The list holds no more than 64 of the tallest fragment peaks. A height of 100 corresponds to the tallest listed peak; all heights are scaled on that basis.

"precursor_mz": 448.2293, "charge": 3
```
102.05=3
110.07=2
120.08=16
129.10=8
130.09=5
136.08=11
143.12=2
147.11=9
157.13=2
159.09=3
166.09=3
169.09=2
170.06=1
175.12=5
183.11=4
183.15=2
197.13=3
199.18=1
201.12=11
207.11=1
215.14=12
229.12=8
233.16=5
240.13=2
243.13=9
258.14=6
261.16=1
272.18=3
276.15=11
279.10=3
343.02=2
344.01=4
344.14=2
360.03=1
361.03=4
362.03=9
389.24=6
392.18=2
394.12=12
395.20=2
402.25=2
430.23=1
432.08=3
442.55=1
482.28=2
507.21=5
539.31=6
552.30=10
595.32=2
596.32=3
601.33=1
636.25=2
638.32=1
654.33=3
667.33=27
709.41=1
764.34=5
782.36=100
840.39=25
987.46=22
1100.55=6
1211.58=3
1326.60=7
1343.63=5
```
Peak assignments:
175.12: y1
402.25: y3
539.31: y4
654.33: y5
840.39: y7
987.46: y8
1100.55: y9
243.13: b2
1211.58: y10-H2O
215.14: a2
102.05: imm(E)
110.07: imm(H)
120.08: imm(F)
Best hit: LELFGEDHNIR - 99%
Precursor error: -1.2 ppm
Explained intensity: 25%
Neutral mass: 1341.666 Da

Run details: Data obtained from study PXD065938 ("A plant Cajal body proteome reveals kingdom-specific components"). Organism of origin: Nicotiana benthamiana. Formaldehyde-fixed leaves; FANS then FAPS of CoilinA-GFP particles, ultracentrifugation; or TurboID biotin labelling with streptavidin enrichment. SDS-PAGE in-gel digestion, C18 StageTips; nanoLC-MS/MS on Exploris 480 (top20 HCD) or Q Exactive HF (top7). Protease: trypsin. Multiply charged fragments may be listed at their singly charged m/z, since the data were charge-deconvoluted.